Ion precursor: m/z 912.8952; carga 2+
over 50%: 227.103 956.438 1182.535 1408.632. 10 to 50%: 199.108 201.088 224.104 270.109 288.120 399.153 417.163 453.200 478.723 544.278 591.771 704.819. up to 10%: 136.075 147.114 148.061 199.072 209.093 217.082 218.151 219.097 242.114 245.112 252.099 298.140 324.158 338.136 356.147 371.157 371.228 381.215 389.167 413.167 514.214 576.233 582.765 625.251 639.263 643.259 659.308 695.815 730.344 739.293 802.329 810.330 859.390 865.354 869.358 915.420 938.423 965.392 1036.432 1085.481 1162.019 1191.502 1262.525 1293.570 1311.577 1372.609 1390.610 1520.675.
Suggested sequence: ESAEPEPEPEADYYAK
Match probability: 0.99
Modifications: none
Precursor mass error: +1.1 ppm
Bond coverage: 14 of 15
Source protein: Transforming growth factor beta-1 proprotein (TGFB1, P01137)
Taxon: Homo sapiens
Order not shown by the fragments: E1-S2
Peaks accounted for: 147.114 y1; 218.151 y2; 381.215 y3; 544.278 y4; 659.308 y5; 730.344 y6; 859.390 y7; 956.438 y8; 478.723 y8(2+); 1085.481 y9; 1182.535 y10; 591.771 y10(2+); 1311.577 y11; 1408.632 y12; 704.819 y12(2+); 217.082 b2; 288.120 b3; 417.163 b4; 514.214 b5; 643.259 b6; 869.358 b8; 938.423 y8-H2O; 582.765 y10-H2O(2+); 1293.570 y11-H2O; 1390.610 y12-H2O; 695.815 y12-H2O(2+); 199.072 b2-H2O; 270.109 b3-H2O; 399.153 b4-H2O; 625.251 b6-H2O; 389.167 a4; 199.108 int(EP-CO); 201.088 int(AE); 209.093 int(EP-H2O); 227.103 int(EP); 298.140 int(AEP); 324.158 int(PEP); 338.136 int(EPE-H2O); 356.147 int(EPE); 413.167 int(PEAD); 453.200 int(EPEP); 576.233 int(PEADY); 639.263 int(PEPEAD); 739.293 int(PEADYY); 136.075 imm Y

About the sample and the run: Organism of origin: Homo sapiens. Peptide fragmentation: HCD.